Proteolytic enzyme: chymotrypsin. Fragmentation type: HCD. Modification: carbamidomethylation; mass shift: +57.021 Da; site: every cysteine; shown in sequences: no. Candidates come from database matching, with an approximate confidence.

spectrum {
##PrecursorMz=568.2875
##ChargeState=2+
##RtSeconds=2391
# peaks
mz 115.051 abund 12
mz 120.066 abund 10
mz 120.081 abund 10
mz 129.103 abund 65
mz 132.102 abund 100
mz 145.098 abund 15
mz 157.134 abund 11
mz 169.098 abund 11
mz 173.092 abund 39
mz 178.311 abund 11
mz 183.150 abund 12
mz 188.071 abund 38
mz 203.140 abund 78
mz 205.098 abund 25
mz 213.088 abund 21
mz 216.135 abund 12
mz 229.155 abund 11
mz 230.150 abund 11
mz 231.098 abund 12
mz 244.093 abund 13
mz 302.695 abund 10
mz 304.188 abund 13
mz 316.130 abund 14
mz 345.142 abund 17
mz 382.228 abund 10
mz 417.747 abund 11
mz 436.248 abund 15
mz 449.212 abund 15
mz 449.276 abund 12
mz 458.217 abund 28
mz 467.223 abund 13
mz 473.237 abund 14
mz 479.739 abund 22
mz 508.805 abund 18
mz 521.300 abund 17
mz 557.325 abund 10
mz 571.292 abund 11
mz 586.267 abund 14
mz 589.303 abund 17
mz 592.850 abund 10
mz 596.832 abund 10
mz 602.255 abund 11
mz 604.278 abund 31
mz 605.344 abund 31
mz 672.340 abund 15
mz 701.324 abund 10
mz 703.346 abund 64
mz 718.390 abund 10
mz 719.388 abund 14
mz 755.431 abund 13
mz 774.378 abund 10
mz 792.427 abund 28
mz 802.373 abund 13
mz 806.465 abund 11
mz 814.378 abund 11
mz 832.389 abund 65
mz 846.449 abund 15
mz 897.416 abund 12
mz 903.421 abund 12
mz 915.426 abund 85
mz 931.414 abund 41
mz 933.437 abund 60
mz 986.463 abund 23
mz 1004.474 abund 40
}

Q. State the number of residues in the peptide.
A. 11 amino acid residues.

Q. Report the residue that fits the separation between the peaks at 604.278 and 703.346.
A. Here the gap is 99.068, a match for valine (V) with its residue mass of 99.068.

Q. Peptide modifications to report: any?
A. Nope.

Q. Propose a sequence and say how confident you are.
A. GGETKMVETAL - 0.99

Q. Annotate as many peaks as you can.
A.
| m/z | ion |
|---|---|
| 115.051 | b2 |
| 132.102 | y1 |
| 145.098 | internal TA-CO |
| 173.092 | internal TA |
| 203.140 | y2 |
| 213.088 | internal ET-H2O |
| 230.150 | internal TK |
| 231.098 | internal ET |
| 244.093 | b3 |
| 304.188 | y3 |
| 345.142 | b4 |
| 458.217 | b9-H2O^2+ |
| 467.223 | b9^2+ |
| 473.237 | b5 |
| 586.267 | b6-H2O |
| 604.278 | b6 |
| 703.346 | b7 |
| 814.378 | b8-H2O |
| 832.389 | b8 |
| 915.426 | b9-H2O |
| 933.437 | b9 |
| 986.463 | b10-H2O |
| 1004.474 | b10 |

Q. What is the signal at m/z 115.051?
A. The peak at m/z 115.051 is b2: the first 2 residues (GG), charge 1+.

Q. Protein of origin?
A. Immunoglobulin J chain (JCHAIN, P01591), residues 141 to 151.

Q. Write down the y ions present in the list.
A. y1, y2 and y3.

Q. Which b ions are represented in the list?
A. b2, b3, b4, b5, b6, b7, b8, b9 and b10.